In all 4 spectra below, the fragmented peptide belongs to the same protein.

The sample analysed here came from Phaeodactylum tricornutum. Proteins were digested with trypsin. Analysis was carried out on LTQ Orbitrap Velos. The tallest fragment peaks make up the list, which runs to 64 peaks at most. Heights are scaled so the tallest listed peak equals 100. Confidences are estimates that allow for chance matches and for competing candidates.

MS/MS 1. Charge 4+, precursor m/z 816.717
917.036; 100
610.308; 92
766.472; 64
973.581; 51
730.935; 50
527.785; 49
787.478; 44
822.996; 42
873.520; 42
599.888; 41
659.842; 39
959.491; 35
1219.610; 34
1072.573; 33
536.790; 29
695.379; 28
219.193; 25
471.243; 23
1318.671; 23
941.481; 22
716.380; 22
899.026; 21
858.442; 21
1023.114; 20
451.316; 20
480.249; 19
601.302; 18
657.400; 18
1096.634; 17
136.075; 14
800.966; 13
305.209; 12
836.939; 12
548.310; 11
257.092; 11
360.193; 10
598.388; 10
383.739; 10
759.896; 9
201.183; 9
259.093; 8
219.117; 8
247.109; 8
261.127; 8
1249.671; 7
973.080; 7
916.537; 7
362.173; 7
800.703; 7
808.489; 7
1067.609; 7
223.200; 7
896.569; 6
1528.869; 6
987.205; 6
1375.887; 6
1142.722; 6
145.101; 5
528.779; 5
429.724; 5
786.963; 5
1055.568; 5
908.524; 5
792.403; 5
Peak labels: y11++ at 917.04 | y4+ at 766.47 | y12++ at 973.58 | y7++ at 730.94 | y8++ at 787.48 | y9++ at 823.00 | y10++ at 873.52 | y5++ at 599.89 | b5+ at 959.49 | b7+ at 1219.61 | b6+ at 1072.57 | b3+ at 695.38 | b8+ at 1318.67 | b5-H2O+ at 941.48 | b4+ at 858.44 | y13++ at 1023.11 | y1+ at 451.32 | y6++ at 657.40 | y14++ at 1096.63 | immonium Y at 136.08 | intact tag at 305.21 | b2+ at 548.31 | internal-LM[+15.9949]V at 360.19 | y2+ at 598.39 | y4++ at 383.74 | internal-M[+15.9949]V-CO at 219.12 | internal-M[+15.9949]V at 247.11 | internal-LM[+15.9949] at 261.13 | b16++ at 1249.67 | internal-TLM[+15.9949] at 362.17 | internal-LFDK[+304.2054] at 808.49 | y11-NH3++ at 908.52
Peptide: [+304.2054]-GWFYTLM[+15.9949]VLSTALFDK[+304.2054]PAFK[+304.2054] (0.99)

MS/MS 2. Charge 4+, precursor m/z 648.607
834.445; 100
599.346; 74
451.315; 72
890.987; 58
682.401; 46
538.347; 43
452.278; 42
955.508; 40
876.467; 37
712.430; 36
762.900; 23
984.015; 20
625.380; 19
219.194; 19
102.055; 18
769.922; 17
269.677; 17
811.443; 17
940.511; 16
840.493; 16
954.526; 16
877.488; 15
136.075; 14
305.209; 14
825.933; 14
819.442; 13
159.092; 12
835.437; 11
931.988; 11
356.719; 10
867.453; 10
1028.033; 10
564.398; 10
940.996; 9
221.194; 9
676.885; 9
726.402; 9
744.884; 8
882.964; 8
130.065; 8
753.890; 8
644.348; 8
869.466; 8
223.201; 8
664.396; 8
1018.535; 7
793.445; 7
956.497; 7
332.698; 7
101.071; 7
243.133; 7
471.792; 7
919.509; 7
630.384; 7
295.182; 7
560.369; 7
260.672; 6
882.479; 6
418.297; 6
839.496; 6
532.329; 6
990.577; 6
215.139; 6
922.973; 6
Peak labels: b10++ at 834.45 | b2+ at 599.35 | y1+ at 451.32 | b11++ at 890.99 | y4+ at 682.40 | y2+ at 538.35 | b1+ at 452.28 | b12++ at 955.51 | y12++ at 876.47 | b3+ at 712.43 | y10++ at 762.90 | b13++ at 984.02 | y3+ at 625.38 | immonium E at 102.06 | b9++ at 769.92 | y2++ at 269.68 | y5+ at 811.44 | b4+ at 840.49 | b5+ at 954.53 | intact tag at 305.21 | b10-NH3++ at 825.93 | y11++ at 819.44 | immonium W at 159.09 | y13-NH3++ at 931.99 | y12-H2O++ at 867.45 | b8++ at 676.89 | y10-H2O++ at 753.89 | parent-NH3++++ at 644.35 | y4-H2O+ at 664.40 | b14-H2O++ at 1018.54 | y5-H2O+ at 793.45 | y4-H2O++ at 332.70 | immonium Q at 101.07 | internal-IE at 243.13 | y2-H2O++ at 260.67 | b11-NH3++ at 882.48 | internal-IE-CO at 215.14
Peptide: [+304.2054]-FFLQNIERWELEGSSK[+304.2054] (0.99)

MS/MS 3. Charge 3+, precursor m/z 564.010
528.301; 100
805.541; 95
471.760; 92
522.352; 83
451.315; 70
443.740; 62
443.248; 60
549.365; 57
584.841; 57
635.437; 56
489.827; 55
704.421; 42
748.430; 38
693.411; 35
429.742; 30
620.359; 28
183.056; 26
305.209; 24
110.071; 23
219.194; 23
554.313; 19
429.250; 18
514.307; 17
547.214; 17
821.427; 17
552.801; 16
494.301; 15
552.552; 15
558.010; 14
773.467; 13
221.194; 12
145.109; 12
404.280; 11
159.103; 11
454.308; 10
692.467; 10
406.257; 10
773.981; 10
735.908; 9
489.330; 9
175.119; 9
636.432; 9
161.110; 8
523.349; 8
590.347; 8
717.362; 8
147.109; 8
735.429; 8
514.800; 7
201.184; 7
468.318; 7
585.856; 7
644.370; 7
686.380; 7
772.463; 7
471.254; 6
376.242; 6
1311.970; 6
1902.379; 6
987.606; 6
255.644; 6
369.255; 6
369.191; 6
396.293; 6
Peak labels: b7++ at 528.30 | y5+ at 805.54 | b6++ at 471.76 | y2+ at 522.35 | y1+ at 451.32 | b5++ at 443.25 | b8++ at 584.84 | y3+ at 635.44 | b4+ at 748.43 | b9++ at 620.36 | intact tag at 305.21 | immonium H at 110.07 | parent-H2O+++ at 558.01 | b1+ at 404.28 | y8+++ at 376.24
Peptide: [+304.2054]-VC[+57.0215]LAHGIIAK[+304.2054] (0.98)

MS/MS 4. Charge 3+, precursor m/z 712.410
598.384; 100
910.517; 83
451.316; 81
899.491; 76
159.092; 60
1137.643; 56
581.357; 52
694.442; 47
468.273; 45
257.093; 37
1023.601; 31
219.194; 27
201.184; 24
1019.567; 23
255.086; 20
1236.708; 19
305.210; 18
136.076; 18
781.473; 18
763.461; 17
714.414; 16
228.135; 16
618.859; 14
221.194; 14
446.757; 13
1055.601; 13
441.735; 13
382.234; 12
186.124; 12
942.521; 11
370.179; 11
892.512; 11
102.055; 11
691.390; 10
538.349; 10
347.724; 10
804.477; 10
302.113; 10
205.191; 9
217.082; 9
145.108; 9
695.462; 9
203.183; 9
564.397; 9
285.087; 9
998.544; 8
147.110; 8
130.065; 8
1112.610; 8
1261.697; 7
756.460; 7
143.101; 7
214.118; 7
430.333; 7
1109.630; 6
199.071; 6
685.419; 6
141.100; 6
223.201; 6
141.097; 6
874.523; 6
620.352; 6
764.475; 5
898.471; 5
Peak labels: y2+ at 598.38 | b5+ at 910.52 | y1+ at 451.32 | y4+ at 899.49 | immonium W at 159.09 | b7+ at 1137.64 | b2+ at 581.36 | b3+ at 694.44 | b1+ at 468.27 | b6+ at 1023.60 | b8+ at 1236.71 | intact tag at 305.21 | immonium Y at 136.08 | b4+ at 781.47 | b4-H2O+ at 763.46 | internal-LN at 228.14 | y4-NH3++ at 441.74 | internal-NV-CO at 186.12 | b5-H2O+ at 892.51 | immonium E at 102.06 | internal-WD at 302.11 | internal-SE at 217.08 | y6+ at 1112.61 | internal-NV at 214.12 | internal-SE-H2O at 199.07
Peptide: [+304.2054]-YILSELNVWDFK[+304.2054] (0.99)

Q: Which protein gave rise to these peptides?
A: isoleucine--tRNA ligase (PTTT1_LOCUS22731, A0A8J9X4S7).

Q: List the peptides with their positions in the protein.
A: VCLAHGIIAK (310-319), GWFYTLMVLSTALFDKPAFK (542-561), FFLQNIERWELEGSSK (638-653), YILSELNVWDFK (864-875).

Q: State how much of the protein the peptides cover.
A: 5% of the protein: 58 of 1137 residues.